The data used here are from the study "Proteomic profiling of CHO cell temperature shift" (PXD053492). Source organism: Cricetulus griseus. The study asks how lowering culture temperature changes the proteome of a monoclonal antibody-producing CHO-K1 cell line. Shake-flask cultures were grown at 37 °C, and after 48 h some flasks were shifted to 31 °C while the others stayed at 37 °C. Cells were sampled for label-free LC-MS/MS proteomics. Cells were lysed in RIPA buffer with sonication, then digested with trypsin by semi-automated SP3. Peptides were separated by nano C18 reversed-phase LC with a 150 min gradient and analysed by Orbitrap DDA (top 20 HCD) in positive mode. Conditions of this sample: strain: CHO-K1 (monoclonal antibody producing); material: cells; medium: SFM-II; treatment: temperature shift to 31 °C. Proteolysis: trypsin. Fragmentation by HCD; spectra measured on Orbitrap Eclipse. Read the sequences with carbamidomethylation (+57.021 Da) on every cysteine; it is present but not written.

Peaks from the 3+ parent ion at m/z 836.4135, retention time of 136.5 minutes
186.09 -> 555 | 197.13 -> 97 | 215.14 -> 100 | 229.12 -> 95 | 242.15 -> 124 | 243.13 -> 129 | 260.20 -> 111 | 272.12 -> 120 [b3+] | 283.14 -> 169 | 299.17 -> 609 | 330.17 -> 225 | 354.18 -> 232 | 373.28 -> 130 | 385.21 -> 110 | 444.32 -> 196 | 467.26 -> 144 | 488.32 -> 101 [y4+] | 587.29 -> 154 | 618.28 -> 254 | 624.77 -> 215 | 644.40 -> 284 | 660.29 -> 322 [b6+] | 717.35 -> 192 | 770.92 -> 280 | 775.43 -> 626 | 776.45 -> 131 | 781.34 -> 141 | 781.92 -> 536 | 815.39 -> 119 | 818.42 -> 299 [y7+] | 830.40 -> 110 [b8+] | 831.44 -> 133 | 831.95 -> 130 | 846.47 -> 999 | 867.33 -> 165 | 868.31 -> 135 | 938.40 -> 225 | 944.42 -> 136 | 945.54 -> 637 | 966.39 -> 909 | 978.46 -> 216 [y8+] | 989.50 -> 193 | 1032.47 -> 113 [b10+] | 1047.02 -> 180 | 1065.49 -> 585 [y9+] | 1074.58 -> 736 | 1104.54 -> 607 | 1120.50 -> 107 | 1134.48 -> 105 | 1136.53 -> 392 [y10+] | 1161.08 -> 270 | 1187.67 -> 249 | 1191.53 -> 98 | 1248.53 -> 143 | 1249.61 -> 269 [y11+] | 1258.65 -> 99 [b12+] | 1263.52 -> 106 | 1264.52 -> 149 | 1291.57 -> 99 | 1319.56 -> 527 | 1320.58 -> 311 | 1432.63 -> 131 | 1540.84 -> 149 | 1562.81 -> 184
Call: GVDWTTIGSDLLLASCSQDSLIR [90%]
Precursor mass error: -7.4 ppm
Backbone bonds with an ion: 10 of 22
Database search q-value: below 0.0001
Protein: Elongator complex protein 2 (Elp2, A0A8C2LN87)
Organism: Cricetulus griseus
Precursor neutral mass: 2506.219 Da